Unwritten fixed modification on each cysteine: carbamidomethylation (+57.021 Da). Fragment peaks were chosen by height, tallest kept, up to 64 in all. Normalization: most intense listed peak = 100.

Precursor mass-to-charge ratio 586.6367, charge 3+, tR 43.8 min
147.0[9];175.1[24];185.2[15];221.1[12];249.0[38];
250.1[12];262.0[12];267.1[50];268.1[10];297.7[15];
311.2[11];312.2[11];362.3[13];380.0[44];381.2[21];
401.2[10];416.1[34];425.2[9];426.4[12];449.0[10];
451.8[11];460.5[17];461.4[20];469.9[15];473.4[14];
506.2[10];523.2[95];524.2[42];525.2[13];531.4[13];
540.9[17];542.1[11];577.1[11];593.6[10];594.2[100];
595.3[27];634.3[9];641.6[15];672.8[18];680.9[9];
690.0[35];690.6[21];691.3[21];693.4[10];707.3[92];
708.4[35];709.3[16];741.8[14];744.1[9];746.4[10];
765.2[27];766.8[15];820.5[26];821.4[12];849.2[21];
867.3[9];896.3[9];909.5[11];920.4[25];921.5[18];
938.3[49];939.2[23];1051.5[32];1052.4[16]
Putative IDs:
1. EHIPTDSSAILAPNHR (confidence 99%)
Elemental formula: C75H120N24O25 | Intensity explained: 61% | Bonds covered: 9 of 15 | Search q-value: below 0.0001 | Protein match: 1-acyl-sn-glycerol-3-phosphate acyltransferase (HMPREF0389_00754, D6GPY0) | Location: 28-43 | Species: Filifactor alocis
Fragment ions:
* 175.1 = y(1)
* 523.2 = y(4)
* 594.2 = y(5)
* 707.3 = y(6)
* 820.5 = y(7)
* 641.6 = y(12) 2+
* 690.0 = y(13) 2+
* 746.4 = y(14) 2+
* 267.1 = b(2)
* 380.0 = b(3)
* 867.3 = b(8)
* 938.3 = b(9)
* 469.9 = b(9) 2+
* 1051.5 = b(10)
* 506.2 = y(4)-NH3
* 249.0 = b(2)-H2O
* 425.2 = b(8)-H2O 2+
* 920.4 = b(9)-H2O
* 524.2 = y(4) iso1
* 595.3 = y(5) iso1
* 708.4 = y(6) iso1
* 821.4 = y(7) iso1
* 921.5 = b(9)-H2O iso1
* 939.2 = b(9) iso1
* 1052.4 = b(10) iso1

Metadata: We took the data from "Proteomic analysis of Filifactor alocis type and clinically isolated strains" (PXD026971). The sample is from Filifactor alocis. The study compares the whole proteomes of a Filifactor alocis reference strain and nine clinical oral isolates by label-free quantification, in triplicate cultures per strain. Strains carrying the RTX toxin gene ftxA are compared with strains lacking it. Experimental condition: material: cells; medium: fastidious anaerobe agar; time: 3 days; extract: tryptic digest (PreOmics iST). Proteolysis was carried out with trypsin. Measured on Orbitrap Fusion (HCD). Fragment m/z values are accurate only to about 0.5.